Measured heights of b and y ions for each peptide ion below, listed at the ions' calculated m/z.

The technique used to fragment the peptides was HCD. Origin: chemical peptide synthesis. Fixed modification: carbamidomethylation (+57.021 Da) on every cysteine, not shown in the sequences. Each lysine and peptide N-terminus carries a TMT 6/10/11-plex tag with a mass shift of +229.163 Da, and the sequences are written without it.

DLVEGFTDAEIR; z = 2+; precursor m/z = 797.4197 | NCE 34
488.283, 999 y4
288.203, 979 y2
1106.557, 709 b8
345.197, 669 b1
175.119, 549 y1
458.281, 490 b2
557.350, 460 b3
686.392, 450 b4
1306.636, 450 b10
908.447, 410 y8
1037.490, 290 y9
1249.642, 290 y11
743.414, 240 b5
1136.558, 200 y10
890.482, 180 b6
1177.594, 120 b9
1419.720, 120 b11
991.530, 110 b7
851.426, 70 y7
603.310, 60 y5
704.357, 50 y6

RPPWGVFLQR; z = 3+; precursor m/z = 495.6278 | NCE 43
175.119, 999 y1
535.311, 739 b7²⁺
461.777, 639 b6²⁺
719.420, 619 y6
563.330, 539 y4
412.242, 440 b5²⁺
416.262, 270 y3
905.499, 190 y7
303.178, 170 y2
1099.605, 160 y9
662.398, 150 y5
386.271, 140 b1
550.306, 140 y9²⁺
591.853, 140 b8²⁺
1002.552, 90 y8
922.546, 80 b6
193.639, 60 b1²⁺
501.780, 60 y8²⁺
655.882, 60 b9²⁺
823.478, 60 b5
1069.615, 60 b7
290.692, 40 b3²⁺
383.732, 30 b4²⁺
580.377, 10 b3

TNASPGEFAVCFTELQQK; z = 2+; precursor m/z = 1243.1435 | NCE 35
603.330, 999 b4
376.276, 719 y1
516.298, 589 b3
886.447, 420 b7
504.334, 400 y2
632.393, 390 y3
1282.666, 380 y8
445.261, 360 b2
1104.552, 340 b9
745.477, 280 y4
1203.621, 280 b10
1033.515, 250 b8
975.567, 230 y6
331.218, 200 b1
1882.957, 180 y14
1122.636, 170 y7
874.520, 160 y5
1452.772, 150 y10
1363.651, 110 b11
1599.840, 80 y11
1510.720, 50 b12

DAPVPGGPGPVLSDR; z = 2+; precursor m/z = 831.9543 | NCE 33
1051.553, 999 y11
612.355, 839 b4
345.197, 679 b1
416.234, 649 b2
1247.674, 599 y13
1318.711, 430 y14
175.119, 360 y1
513.287, 340 b3
840.457, 120 y8
526.280, 100 y11²⁺
954.500, 100 y10
977.525, 100 b9
1488.790, 90 b14
766.430, 80 b6
897.479, 80 y9
1150.621, 80 y12
377.178, 70 y3
490.262, 60 y4
686.383, 60 y6
1173.646, 50 b11
743.405, 30 y7
1286.731, 30 b12
290.146, 20 y2